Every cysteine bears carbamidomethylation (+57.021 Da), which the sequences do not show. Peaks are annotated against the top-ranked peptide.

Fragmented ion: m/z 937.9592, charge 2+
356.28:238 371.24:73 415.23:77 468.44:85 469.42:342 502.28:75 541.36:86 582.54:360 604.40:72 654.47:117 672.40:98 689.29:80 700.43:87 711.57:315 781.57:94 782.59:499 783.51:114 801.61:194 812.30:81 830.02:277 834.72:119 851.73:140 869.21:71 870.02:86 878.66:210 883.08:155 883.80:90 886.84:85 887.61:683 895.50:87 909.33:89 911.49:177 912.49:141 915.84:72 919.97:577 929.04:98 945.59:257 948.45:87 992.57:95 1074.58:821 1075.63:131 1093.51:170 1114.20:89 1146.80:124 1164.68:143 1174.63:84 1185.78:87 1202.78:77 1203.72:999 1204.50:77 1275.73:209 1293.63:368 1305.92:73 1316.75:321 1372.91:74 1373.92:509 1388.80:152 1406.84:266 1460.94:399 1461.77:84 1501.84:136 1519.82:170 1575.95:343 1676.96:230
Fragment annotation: 356.28: y3 +SNK(+8) | 469.42: y4 +L | 582.54: y5 +I | 711.57: y6 +E | 782.59: y7 +A | 945.59: y8 +Y | 1074.58: y9 +E | 1203.72: y10 +E | 1316.75: y11 +L | 1373.92: y12 +G | 1460.94: y13 +S | 1575.95: y14 +D | 1676.96: y15 +T | 887.61: y16++ +P | 415.23: b4 | 502.28: b5 +S | 672.40: b7 +GL | 801.61: b8 +E | 1093.51: b10 +EY | 1164.68: b11 +A | 1293.63: b12 +E | 1406.84: b13 +I | 1519.82: b14 +L | 1185.78: y10-H2O | 878.66: y16-H2O++ | 541.36: b6-H2O | 654.47: b7-H2O | 1275.73: b12-H2O | 1388.80: b13-H2O | 1501.84: b14-H2O | 929.04: p-H2O++ | 1461.77: y13 M+1
ID: TPTDSGLEEYAEILSNK(+8)
P(correct): 0.99
Could also be: nothing close
Theoretical neutral mass: 1873.9037 Da; Share of listed intensity explained: 71%; Protein: Uncharacterized protein (NWMN_1324, A0A0H3KGE4); Taxon: Staphylococcus aureus; Measured neutral mass: 1873.904 Da; Order not fixed by the main ion series: S15-K17

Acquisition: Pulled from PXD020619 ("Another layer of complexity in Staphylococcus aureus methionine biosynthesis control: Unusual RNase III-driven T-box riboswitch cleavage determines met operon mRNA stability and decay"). The material is from Staphylococcus aureus subsp. aureus str. Newman. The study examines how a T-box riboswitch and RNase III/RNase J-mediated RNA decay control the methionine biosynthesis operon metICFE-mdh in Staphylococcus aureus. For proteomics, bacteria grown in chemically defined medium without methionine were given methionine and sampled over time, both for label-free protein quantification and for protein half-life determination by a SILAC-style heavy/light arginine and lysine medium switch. Digestion enzyme: trypsin. Fragmentation used: CID. MS2 resolution: low (0.5 m/z tolerance).